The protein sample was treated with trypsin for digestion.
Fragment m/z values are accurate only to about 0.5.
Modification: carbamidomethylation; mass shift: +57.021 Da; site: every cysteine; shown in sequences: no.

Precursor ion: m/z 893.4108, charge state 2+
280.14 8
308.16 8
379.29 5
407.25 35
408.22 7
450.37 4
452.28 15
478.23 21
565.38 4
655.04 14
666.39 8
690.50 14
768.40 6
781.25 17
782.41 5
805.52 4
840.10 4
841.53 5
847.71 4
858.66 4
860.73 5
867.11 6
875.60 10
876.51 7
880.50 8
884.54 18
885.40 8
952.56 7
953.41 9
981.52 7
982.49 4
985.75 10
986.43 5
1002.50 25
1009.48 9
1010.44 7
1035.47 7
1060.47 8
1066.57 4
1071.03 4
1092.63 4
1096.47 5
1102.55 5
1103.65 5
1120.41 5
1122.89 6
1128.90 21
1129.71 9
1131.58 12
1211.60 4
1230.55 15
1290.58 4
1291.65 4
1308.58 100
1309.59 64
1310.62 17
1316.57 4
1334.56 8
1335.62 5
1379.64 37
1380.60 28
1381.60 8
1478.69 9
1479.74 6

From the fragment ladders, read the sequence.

For the precursor at m/z 893.4108 in charge state 2+, the neutral mass is 1784.807 Da.

y ladder (C-terminus first), start = water + proton (19.018):
y 452.28: +433.26 = a gap of unknown composition
y 565.38: +113.10 = L/I
y 666.39: +101.01 = T
y 781.25: +114.86 = D
y 880.50: +99.25 = V
y 981.52: +101.02 = T
y 1096.47: +114.95 = D
y 1211.60: +115.13 = D
y 1308.58: +96.98 = P
y 1379.64: +71.06 = A
y 1478.69: +99.05 = V
Gap from the last y ion to MH+: 307.12 = possibly C(+57.02) + F, or C(+57.02) + M(+15.99) (order not shown)

b ions in order from the N-terminus, measured from a proton (1.007):
b2 308.16: +307.15 = possibly C(+57.02) + F, or C(+57.02) + M(+15.99) (order not shown)
b3 407.25: +99.09 = V
b4 478.23: +70.98 = A
b 1120.41: +642.18 = a gap of unknown composition
b 1334.56: +214.15 = possibly D + V, or L/I + T (order not shown)
Step from the last b ion to MH+ less water: 433.24 = a gap of unknown composition

The steps fix (307.15 Da)VAPDDTVDTL(433.26 Da), where a mass stands for residues that they leave open. Any L could be I.

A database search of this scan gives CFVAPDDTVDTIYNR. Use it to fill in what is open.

Gap 307.15 -> C[Carbamidomethyl]F (307.099)
Gap 433.26 -> YNR (433.207)
Peptide mass: 1784.804 Da (calculated).

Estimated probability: 0.99
Fragment matches: y(3) 452.28 | y(4) 565.38 | y(5) 666.39 | y(6) 781.25 | y(7) 880.50 | y(8) 981.52 | y(9) 1096.47 | y(10) 1211.60 | y(11) 1308.58 | y(11)²⁺ 655.04 | y(12) 1379.64 | y(13) 1478.69 | b(2) 308.16 | b(3) 407.25 | b(4) 478.23 | b(10) 1120.41 | b(12) 1334.56 | y(11)-H2O 1290.58 | y(11)-NH3 1291.65 | b(10)-H2O 1102.55 | b(12)-H2O 1316.57 | a(2) 280.14 | a(3) 379.29 | a(4) 450.37 | y(12)²⁺ or b(6) 690.50 | prec-H2O²⁺ 884.54 | b(3) iso1 408.22 | y(6) iso1 782.41 | y(8) iso1 982.49 | y(11) iso1 1309.59 | b(12) iso1 1335.62 | y(12) iso1 1380.60